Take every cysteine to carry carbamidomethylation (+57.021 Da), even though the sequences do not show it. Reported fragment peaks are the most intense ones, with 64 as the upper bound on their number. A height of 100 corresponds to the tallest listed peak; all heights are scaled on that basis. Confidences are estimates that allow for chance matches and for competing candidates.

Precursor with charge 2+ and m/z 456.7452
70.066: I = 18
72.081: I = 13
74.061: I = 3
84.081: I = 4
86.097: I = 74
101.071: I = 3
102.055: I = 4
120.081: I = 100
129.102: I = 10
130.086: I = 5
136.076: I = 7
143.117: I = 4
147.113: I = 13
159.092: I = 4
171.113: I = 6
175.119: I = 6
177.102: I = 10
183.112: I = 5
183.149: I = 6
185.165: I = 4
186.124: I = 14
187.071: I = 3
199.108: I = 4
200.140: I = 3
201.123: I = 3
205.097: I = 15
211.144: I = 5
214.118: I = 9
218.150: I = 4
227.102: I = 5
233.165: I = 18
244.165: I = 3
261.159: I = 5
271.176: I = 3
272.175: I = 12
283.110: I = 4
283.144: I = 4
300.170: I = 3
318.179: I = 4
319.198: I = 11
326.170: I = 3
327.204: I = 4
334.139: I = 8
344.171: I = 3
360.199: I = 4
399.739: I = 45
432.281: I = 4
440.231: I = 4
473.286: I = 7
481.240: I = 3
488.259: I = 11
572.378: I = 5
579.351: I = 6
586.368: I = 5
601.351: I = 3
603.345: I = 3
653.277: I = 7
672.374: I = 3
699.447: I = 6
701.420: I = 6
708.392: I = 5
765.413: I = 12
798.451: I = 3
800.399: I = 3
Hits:
1) FGEFITAK (confidence 0.99)
Modified residues: none
Bond coverage: 7 of 7
From protein: Nucleoprotein TPR (PSYICH_LOCUS7324, A0A9P0CYE0)
Species: Psylliodes chrysocephalus
Residues whose order the peaks leave open: none
Ions assigned: 120.081 Imm-F | 86.097 Imm-L/I | 233.165 internal FI-CO | 205.097 b2 | 147.113 y1 | 765.413 y7 | 319.198 y3 | 129.102 y1-H2O | 177.102 a2 | 334.139 b3 | 579.351 y5 | 708.392 y6 | 261.159 internal FI | 130.086 y1-NH3 | 432.281 y4 | 102.055 Imm-E | 84.081 Imm-K-NH3 | 218.150 y2 | 200.140 y2-H2O | 187.071 internal GE | 201.123 y2-NH3 | 74.061 Imm-T

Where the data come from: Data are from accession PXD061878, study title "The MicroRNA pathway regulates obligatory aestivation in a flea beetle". Sampled organism(s): Psylliodes chrysocephalus. Sample details: material: whole body, adult females (pool of 4). Peptides were produced with trypsin as the protease. The peptide ions were fragmented by HCD; the mass spectrometer was Q Exactive.